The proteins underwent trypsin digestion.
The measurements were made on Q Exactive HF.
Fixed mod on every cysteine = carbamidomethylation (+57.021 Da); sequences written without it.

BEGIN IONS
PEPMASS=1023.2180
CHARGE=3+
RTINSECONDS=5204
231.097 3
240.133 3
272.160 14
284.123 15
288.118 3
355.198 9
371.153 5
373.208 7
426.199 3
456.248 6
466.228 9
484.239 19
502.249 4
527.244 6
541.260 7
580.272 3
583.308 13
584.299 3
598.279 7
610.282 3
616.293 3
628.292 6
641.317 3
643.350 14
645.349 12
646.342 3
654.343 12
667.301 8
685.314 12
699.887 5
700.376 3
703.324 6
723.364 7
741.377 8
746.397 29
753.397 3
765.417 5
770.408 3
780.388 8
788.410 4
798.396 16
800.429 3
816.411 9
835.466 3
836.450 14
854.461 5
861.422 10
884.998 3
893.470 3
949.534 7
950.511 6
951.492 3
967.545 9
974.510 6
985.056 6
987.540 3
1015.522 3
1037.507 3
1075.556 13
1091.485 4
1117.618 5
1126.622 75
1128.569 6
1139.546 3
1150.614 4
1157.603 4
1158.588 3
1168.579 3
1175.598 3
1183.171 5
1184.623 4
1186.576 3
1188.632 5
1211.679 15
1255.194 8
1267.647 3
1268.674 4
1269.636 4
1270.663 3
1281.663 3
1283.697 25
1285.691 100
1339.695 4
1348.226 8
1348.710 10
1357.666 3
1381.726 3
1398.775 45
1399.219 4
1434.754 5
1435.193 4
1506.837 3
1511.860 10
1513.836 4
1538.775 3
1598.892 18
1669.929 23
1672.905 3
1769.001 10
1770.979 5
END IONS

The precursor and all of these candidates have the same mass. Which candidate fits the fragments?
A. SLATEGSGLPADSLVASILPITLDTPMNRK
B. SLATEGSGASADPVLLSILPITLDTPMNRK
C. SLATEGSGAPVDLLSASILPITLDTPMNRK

A, that is, SLATEGSGLPADSLVASILPITLDTPMNRK. Matched b and y ion counts: 28 for A, 21 for B and 23 for C.

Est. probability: 99%
What each peak is: 645.349 (y5) | 746.397 (y6) | 861.422 (y7) | 974.510 (y8) | 1075.556 (y9) | 1188.632 (y10) | 1285.691 (y11) | 643.350 (y11(2+)) | 1398.775 (y12) | 699.887 (y12(2+)) | 1511.860 (y13) | 1598.892 (y14) | 1669.929 (y15) | 835.466 (y15(2+)) | 1769.001 (y16) | 884.998 (y16(2+)) | 985.056 (y18(2+)) | 1126.622 (y21(2+)) | 1183.171 (y22(2+)) | 1211.679 (y23(2+)) | 1255.194 (y24(2+)) | 1283.697 (y25(2+)) | 1348.226 (y26(2+)) | 272.160 (b3) | 373.208 (b4) | 502.249 (b5) | 703.324 (b8) | 816.411 (b9) | 1268.674 (y11-17) | 1117.618 (y21-18(2+)) | 1339.695 (y26-17(2+)) | 355.198 (b4-18) | 484.239 (b5-18) | 541.260 (b6-18) | 628.292 (b7-18) | 685.314 (b8-18) | 798.396 (b9-18) | 1538.775 (b17-18) | 788.410 (a9) | 231.097 (int TE) | 284.123 (int PAD) | 288.118 (int TEG) | 371.153 (int PADS) | 583.308 (int PADSLV)